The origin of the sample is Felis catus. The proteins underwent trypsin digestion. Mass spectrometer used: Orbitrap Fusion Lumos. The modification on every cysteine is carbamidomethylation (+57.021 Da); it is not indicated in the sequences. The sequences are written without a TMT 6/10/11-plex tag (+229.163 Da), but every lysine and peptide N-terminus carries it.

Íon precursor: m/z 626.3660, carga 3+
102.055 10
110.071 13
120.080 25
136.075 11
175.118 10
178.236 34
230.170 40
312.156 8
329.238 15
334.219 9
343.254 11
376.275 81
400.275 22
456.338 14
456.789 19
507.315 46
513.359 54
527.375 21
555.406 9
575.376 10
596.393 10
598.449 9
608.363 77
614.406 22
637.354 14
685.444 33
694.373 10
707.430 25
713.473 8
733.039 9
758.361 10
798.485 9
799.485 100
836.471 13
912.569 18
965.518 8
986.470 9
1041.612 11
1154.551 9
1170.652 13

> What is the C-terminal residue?
Lysine, written K.

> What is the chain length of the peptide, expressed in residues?
Residue count: 13.

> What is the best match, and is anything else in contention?
LLASANLEEVTMK, secure

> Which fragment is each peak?
| m/z | ion |
|---|---|
| 102.055 | imm. E |
| 230.170 | whole tag |
| 343.254 | b1 |
| 376.275 | y1 |
| 456.338 | b2 |
| 507.315 | y2 |
| 527.375 | b3 |
| 596.393 | b4-H2O |
| 608.363 | y3 |
| 614.406 | b4 |
| 685.444 | b5 |
| 707.430 | y4 |
| 799.485 | b6 |
| 836.471 | y5 |
| 912.569 | b7 |
| 965.518 | y6 |
| 1041.612 | b8 |
| 1170.652 | b9 |

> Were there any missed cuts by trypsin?
Zero missed sites.

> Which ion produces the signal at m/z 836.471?
The peak at m/z 836.471 is y5: the last 5 residues (EVTMK), charge 1+.

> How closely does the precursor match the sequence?
A theoretical m/z of 626.3655 puts the error at +0.9 ppm.